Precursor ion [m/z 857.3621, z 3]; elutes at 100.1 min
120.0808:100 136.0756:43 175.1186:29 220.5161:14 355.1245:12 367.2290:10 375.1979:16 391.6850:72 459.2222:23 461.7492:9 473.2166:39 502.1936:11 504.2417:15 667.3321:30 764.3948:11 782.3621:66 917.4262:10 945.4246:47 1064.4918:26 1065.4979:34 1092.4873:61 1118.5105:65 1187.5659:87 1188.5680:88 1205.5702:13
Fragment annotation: 120.0808 (immonium F) | 136.0756 (immonium Y) | 175.1186 (y1) | 367.2290 (b1) | 375.1979 (y3) | 391.6850 (b6(2+)) | 504.2417 (y4) | 667.3321 (b5) | 764.3948 (y6) | 782.3621 (b6) | 1187.5659 (y10-98) | 1188.5680 (y10-98+i)
Best hit: (tmt)-HGAGDDY(ph)FIPS(ph)QEFLEAER
Confidence in the match: fairly confident
Other candidates: n/a
Molecular formula: C105[13C]4H159N26[15N]O41P2 | Calculated mass: 2569.0767 Da | Precursor mass error: -4.7 ppm | Share of listed intensity explained: 61% | Backbone bonds with an ion: 7 of 18 | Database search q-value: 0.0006 | Protein match: SPARC-like protein 1 (Sparcl1, P70663) | Location: 343-361 | Organism: Mus musculus | Observed mass: 2569.064 Da | Stretches of unproven order: G2-D5, Y7-E13, F14-L15, A17-E18

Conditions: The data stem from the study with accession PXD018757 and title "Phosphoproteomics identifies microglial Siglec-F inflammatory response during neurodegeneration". Organism(s): Mus musculus. Recorded for this sample: method: TMT labelled, phosphopeptide enrichment, LC-MS/MS. The enzyme used for digestion was trypsin. The spectra were recorded with HCD fragmentation.